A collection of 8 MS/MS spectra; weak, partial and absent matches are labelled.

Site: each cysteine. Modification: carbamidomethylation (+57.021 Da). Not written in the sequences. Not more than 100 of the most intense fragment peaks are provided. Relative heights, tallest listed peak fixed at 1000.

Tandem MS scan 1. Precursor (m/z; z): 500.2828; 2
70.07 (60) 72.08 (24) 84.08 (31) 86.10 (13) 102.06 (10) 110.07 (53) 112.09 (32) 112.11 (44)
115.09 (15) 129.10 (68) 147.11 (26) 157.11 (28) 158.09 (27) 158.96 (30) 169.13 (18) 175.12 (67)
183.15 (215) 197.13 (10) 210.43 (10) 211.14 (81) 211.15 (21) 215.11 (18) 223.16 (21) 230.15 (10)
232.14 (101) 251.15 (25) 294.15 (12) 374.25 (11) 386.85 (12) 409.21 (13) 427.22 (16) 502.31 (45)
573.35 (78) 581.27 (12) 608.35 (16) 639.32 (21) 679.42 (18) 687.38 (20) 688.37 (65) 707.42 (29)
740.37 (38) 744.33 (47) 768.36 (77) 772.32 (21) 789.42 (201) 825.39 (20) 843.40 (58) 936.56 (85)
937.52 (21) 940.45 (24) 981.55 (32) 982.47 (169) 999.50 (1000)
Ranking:
- (+26.02)-ALTDAGAAKR, fairly high
Fragment ions: a1 at 70.07; imm K-NH3 at 84.08; imm L/I at 86.10; imm R-NH3 at 112.09; y1-H2O at 157.11; y1-NH3 at 158.09; y1 at 175.12; a2 at 183.15; b2 at 211.14; y3 at 374.25; b4-H2O at 409.21; b4 at 427.22; y5 at 502.31; y6 at 573.35; y7 at 688.37; y8 at 789.42

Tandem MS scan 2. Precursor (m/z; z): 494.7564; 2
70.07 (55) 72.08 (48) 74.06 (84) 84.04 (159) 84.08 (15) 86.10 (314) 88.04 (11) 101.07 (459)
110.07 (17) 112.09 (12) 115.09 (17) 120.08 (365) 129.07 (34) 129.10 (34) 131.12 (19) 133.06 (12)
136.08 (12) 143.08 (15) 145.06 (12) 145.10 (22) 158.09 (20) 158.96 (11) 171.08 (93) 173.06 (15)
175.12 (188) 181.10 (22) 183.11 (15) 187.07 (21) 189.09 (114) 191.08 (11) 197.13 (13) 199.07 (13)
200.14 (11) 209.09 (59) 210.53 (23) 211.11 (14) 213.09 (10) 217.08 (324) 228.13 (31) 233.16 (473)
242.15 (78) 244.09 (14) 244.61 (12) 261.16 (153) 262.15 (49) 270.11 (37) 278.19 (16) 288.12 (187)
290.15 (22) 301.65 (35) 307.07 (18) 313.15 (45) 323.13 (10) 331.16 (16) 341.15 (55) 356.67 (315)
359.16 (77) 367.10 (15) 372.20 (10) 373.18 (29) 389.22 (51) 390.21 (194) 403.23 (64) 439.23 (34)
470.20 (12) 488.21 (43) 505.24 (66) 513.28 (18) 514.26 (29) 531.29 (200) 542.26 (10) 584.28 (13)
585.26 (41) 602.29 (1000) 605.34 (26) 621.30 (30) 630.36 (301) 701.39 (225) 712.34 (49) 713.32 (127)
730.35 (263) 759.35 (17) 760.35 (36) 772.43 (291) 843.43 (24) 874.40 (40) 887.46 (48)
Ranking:
- TDAAVQLDR, high
Fragment ions: imm V at 72.08; a1 at 74.06; imm Q-NH3 at 84.04; imm L/I at 86.10; imm D at 88.04; imm Q at 101.07; imm R-NH3 at 112.09; y1-NH3 at 158.09; y1 at 175.12; a2 at 189.09; b2-H2O at 199.07; b2 at 217.08; int(AAV) at 242.15; b3-H2O at 270.11; b3 at 288.12; y2 at 290.15; a4 at 331.16; b4-H2O at 341.15; b4 at 359.16; y3 at 403.23; y4-H2O at 513.28; y4-NH3 at 514.26; y4 at 531.29; y5 at 630.36; y6 at 701.39; y7 at 772.43; y8 at 887.46

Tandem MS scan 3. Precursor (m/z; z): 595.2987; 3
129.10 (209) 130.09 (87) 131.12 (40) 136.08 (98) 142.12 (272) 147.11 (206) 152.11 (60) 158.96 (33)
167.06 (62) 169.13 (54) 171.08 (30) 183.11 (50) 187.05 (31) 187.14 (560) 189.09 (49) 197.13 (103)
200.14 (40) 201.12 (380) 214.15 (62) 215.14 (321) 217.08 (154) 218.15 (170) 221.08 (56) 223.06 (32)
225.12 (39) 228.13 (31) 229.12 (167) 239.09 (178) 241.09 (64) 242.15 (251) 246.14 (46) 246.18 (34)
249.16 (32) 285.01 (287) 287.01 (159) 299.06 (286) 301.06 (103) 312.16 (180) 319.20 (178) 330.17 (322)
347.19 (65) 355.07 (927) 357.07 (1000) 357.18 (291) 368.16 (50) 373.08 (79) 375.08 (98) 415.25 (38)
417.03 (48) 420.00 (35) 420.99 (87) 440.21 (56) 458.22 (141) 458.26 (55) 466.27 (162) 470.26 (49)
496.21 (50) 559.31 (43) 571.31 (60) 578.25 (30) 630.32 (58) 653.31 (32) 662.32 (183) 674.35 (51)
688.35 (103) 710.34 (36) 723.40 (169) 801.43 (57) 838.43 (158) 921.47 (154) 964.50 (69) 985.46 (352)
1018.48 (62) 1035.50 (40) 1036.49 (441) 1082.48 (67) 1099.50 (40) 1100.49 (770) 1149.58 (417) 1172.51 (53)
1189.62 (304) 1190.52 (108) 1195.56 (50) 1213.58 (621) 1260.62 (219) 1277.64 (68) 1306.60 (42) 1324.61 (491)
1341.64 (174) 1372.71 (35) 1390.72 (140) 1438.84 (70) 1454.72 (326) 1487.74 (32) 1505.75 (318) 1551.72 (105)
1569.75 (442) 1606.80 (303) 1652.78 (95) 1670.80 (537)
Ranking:
- ITDLQLN(+0.98)M(+15.99)DKEFTAK, high
Fragment ions: y1-H2O at 129.10; y1-NH3 at 130.09; y1 at 147.11; a2 at 187.14; int(TD-CO) at 189.09; b2-H2O at 197.13; y2-H2O at 200.14; y2-NH3 at 201.12; int(LQ-CO) at 214.15; b2 at 215.14; int(TD) at 217.08; y2 at 218.15; y4-NH3^2 at 225.12; int(DL) at 229.12; int(LQ) at 242.15; b3-H2O at 312.16; y3 at 319.20; b3 at 330.17; int(DLQ) at 357.18; int(TDLQ) at 458.22; y4 at 466.27; int(DLQL) at 470.26; b5 at 571.31; y11-H2O^2 at 662.32; y6 at 723.40; y7 at 838.43; y8-CH4SO at 921.47; y8 at 985.46; y9-CH4SO at 1036.49; y9-H2O at 1082.48; y9 at 1100.49; y10-CH4SO at 1149.58; y10-H2O at 1195.56; y10 at 1213.58; y11-CH4SO at 1277.64; y11-NH3 at 1324.61; y11 at 1341.64; y12-CH4SO at 1390.72; y12 at 1454.72; y13-CH4SO at 1505.75; y13-H2O at 1551.72; y13 at 1569.75; y14-CH4SO at 1606.80; y14-H2O at 1652.78; y14 at 1670.80

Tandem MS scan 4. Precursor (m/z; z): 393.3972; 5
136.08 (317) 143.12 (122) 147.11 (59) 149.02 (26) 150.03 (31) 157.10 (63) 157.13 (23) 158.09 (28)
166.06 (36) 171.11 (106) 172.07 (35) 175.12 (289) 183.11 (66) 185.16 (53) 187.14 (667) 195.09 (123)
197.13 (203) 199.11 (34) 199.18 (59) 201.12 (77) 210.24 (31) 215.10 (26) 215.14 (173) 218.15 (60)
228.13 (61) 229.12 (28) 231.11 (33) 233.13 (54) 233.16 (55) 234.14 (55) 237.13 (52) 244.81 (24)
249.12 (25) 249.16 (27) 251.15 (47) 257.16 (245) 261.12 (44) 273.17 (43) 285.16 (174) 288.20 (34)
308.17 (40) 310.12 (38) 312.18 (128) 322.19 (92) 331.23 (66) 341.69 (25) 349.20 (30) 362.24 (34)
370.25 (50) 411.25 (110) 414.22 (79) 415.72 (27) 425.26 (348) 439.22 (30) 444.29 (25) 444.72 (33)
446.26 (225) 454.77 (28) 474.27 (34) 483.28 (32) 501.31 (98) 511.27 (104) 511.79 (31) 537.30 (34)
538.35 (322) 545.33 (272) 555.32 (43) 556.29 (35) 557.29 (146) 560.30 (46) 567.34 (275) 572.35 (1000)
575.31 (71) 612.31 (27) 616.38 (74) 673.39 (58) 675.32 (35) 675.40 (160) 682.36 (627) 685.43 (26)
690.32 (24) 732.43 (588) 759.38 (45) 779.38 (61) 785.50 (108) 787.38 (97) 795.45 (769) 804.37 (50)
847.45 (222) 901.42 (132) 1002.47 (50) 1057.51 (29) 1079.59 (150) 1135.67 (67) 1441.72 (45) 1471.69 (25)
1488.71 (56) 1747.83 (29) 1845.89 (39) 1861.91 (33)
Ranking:
- TPYIHFENNN(+0.98)GHIIHR, high
Fragment ions: imm Y at 136.08; y1-NH3 at 158.09; a2 at 171.11; y1 at 175.12; b2 at 199.11; y6^3 at 244.81; int(GHI) at 308.17; int(N(+0.98)GH) at 310.12; y2 at 312.18; int(YIH) at 414.22; y3 at 425.26; b7^2 at 444.72; int(PYIH) at 511.27; y4 at 538.35; b5 at 612.31; y5 at 675.40; y6 at 732.43; b6 at 759.38; int(PYIHFE) at 787.38; y7 at 847.45; b8 at 1002.47; y12-NH3 at 1471.69; y12 at 1488.71; y14-NH3 at 1747.83; y15 at 1861.91

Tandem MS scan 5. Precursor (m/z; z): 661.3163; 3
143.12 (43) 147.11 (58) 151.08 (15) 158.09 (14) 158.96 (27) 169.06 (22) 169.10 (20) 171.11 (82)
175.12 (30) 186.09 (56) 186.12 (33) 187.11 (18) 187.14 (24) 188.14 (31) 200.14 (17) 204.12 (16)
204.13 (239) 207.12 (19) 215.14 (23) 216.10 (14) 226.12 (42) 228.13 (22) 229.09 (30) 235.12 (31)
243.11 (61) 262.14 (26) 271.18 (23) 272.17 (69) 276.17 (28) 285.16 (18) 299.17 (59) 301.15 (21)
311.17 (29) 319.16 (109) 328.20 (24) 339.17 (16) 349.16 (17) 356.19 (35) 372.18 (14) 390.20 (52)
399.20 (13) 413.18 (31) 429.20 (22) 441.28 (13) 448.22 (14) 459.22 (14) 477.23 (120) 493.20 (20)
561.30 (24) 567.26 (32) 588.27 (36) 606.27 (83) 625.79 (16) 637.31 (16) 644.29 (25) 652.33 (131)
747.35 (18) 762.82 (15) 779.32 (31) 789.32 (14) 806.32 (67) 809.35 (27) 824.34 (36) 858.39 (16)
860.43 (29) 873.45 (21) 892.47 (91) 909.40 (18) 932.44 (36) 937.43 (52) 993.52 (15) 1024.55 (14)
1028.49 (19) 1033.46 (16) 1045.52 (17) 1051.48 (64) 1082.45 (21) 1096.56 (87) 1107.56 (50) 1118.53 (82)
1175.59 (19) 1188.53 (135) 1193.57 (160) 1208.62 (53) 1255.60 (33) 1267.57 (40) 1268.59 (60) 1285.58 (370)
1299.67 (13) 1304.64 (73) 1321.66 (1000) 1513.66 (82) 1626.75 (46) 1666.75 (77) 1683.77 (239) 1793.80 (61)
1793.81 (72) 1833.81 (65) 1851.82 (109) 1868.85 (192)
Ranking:
- IGQGLNNPHNLW(+31.99)ESADGK, fairly high
Fragment ions: a2 at 143.12; y1 at 147.11; int(GQ-CO) at 158.09; b2 at 171.11; int(GQ) at 186.09; y2-H2O at 186.12; y2-NH3 at 187.11; int(LN-CO) at 200.14; y2 at 204.13; int(PH-CO) at 207.12; int(LN) at 228.13; int(NN) at 229.09; int(PH) at 235.12; int(GQG) at 243.11; a3 at 271.18; int(GLN) at 285.16; b3 at 299.17; y3-H2O at 301.15; y3 at 319.16; a4 at 328.20; b4-NH3 at 339.17; int(NPH) at 349.16; b4 at 356.19; y4-H2O at 372.18; y4 at 390.20; int(GLNN) at 399.20; y5-H2O at 459.22; y5 at 477.23; y6 at 606.27; y7-H2O at 806.32; int(PHNLW(+31.99)E) at 809.35; y7 at 824.34; y8 at 937.43; b10-NH3 at 1028.49; y9-H2O at 1033.46; b10 at 1045.52; y10 at 1188.53; y11-H2O at 1267.57; y11 at 1285.58; y13 at 1513.66; y14 at 1626.75; y15-NH3 at 1666.75; y15 at 1683.77; y16-H2O at 1793.81; y17-NH3 at 1851.82; y17 at 1868.85

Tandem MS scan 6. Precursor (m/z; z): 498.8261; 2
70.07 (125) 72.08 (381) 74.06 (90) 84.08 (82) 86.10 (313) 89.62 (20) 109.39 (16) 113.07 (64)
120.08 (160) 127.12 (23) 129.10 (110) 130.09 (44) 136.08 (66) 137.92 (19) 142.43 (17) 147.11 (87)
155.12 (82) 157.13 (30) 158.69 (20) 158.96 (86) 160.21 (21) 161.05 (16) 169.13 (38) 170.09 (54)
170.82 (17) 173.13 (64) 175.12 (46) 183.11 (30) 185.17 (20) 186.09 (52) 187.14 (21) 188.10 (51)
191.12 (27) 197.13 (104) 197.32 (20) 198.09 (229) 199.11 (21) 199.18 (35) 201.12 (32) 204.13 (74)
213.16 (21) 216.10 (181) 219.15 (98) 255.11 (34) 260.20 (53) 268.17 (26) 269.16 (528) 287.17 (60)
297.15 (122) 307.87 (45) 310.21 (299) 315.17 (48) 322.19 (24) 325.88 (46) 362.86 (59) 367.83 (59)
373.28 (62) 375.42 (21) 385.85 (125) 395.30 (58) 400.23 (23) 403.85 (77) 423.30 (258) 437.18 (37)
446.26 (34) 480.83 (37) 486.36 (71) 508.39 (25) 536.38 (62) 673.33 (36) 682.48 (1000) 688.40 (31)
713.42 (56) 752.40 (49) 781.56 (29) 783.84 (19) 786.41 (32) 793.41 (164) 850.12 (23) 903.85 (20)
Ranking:
- GGTVPVLILK, high
Fragment ions: imm P at 70.07; imm V at 72.08; imm T at 74.06; imm K-NH3 at 84.08; imm L/I at 86.10; y1-H2O at 129.10; y1-NH3 at 130.09; y1 at 147.11; int(VP-CO) at 169.13; int(TV-CO) at 173.13; int(TV-H2O) at 183.11; int(VL-CO) at 185.17; a3 at 188.10; int(VP) at 197.13; b3-H2O at 198.09; int(TV) at 201.12; int(VL) at 213.16; b3 at 216.10; y2 at 260.20; a4 at 287.17; b4-H2O at 297.15; int(PVL) at 310.21; b4 at 315.17; y3 at 373.28; int(PVLI) at 423.30; y4 at 486.36; int(PVLIL) at 536.38; y6 at 682.48; y7 at 781.56

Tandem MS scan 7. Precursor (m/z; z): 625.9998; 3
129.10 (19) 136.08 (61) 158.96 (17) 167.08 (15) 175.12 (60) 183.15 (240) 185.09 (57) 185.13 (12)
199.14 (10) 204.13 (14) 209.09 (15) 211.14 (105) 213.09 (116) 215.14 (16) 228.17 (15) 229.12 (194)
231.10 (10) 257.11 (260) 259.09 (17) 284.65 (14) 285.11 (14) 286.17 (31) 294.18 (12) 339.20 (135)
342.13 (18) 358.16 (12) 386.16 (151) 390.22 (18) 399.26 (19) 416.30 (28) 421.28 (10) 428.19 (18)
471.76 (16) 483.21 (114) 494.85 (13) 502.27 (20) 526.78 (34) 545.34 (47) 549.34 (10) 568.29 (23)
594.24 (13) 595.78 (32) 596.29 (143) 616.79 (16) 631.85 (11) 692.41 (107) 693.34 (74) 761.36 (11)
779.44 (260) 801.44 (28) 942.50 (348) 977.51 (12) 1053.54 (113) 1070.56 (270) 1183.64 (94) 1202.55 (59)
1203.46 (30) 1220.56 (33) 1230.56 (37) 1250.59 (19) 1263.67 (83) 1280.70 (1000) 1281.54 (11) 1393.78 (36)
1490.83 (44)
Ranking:
- (+26.02)-TEEPIPLQYSFELKR, fairly high
Fragment ions: imm Y at 136.08; y1 at 175.12; int(PI-CO) at 183.15; int(PI) at 211.14; a2 at 229.12; int(EE-CO) at 231.10; b2 at 257.11; int(EE) at 259.09; int(PLQ) at 339.20; a3 at 358.16; b3 at 386.16; y6^2 at 390.22; y3 at 416.30; int(PIPL) at 421.28; y7^2 at 471.76; b4 at 483.21; int(PLQY) at 502.27; y8-H2O^2 at 526.78; y4 at 545.34; int(PIPLQ) at 549.34; a5 at 568.29; b5 at 596.29; y10-H2O^2 at 631.85; y5 at 692.41; b6 at 693.34; y6 at 779.44; y13-H2O^2 at 801.44; y7 at 942.50; y8-NH3 at 1053.54; y8 at 1070.56; y9 at 1183.64; y10-NH3 at 1263.67; y10 at 1280.70; y11 at 1393.78; y12 at 1490.83

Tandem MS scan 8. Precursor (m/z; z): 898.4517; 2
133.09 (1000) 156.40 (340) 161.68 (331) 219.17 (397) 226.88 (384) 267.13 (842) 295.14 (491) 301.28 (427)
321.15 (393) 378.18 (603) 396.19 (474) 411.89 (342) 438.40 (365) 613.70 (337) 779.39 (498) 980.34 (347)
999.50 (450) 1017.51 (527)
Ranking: unknown

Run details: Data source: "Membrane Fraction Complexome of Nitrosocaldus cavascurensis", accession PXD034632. The origin of the sample is Candidatus Nitrosocaldus cavascurensis. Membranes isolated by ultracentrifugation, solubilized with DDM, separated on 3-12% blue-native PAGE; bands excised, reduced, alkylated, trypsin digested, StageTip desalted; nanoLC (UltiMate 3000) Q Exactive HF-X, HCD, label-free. Enzyme: trypsin. Processing: isotope clusters collapsed and converted to charge 1; other peaks left as measured.